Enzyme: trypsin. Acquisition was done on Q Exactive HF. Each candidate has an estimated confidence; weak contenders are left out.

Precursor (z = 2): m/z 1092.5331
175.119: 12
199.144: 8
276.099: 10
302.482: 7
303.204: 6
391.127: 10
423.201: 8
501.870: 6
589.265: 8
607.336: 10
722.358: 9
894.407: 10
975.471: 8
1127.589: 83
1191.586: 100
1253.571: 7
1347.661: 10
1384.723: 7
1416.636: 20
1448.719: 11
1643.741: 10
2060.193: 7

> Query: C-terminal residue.
Arginine, symbol R.

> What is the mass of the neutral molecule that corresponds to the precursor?
2183.052 Da, obtained as 2 × (m/z − 1.00728).

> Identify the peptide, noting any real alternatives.
1. VVM[Oxidation]QDFTGVPC[Carbamidomethyl]IVDLATM[Oxidation]R - 0.99

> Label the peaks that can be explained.
175.12 y1; 199.14 b2; 276.10 internal M[Oxidation]Q; 391.13 internal M[Oxidation]QD; 423.20 y3; 589.27 b5; 722.36 y6; 894.41 b8; 975.47 b9-18; 1127.59 y10-64; 1191.59 y10; 1347.66 y12; 1384.72 y13-64; 1448.72 y13

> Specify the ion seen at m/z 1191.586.
It is y10 at m/z 1191.586: the last 10 residues (PCIVDLATMR), charge 1+.

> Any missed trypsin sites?
It has none.

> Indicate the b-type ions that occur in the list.
b2, b5 and b8.